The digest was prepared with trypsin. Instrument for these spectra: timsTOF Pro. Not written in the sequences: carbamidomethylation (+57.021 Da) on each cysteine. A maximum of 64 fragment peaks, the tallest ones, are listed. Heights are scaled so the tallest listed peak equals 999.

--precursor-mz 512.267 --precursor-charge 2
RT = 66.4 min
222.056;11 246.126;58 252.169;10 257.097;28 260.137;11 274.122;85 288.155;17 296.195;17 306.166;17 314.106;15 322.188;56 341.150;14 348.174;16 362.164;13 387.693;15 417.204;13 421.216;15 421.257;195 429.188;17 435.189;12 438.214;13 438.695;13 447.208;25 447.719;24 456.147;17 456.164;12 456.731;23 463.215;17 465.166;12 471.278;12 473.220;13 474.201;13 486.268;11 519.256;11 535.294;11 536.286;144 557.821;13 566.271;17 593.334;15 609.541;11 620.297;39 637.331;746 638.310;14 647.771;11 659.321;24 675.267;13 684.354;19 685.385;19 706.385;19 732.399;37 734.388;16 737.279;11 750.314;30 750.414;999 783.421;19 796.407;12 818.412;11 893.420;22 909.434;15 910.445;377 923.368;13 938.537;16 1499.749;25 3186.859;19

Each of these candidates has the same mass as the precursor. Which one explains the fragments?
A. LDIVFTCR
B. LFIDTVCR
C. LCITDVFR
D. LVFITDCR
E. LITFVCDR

C, that is, LCITDVFR. How many b and y ions match? 1 for A, 1 for B, 7 for C, 1 for D and 2 for E.

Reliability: 99%
Peaks accounted for: 246.126 is a2, 274.122 is b2, 322.188 is y2, 421.257 is y3, 519.256 is y4-17, 536.286 is y4, 637.331 is y5, 732.399 is y6-18, 750.414 is y6, 893.420 is y7-17, 910.445 is y7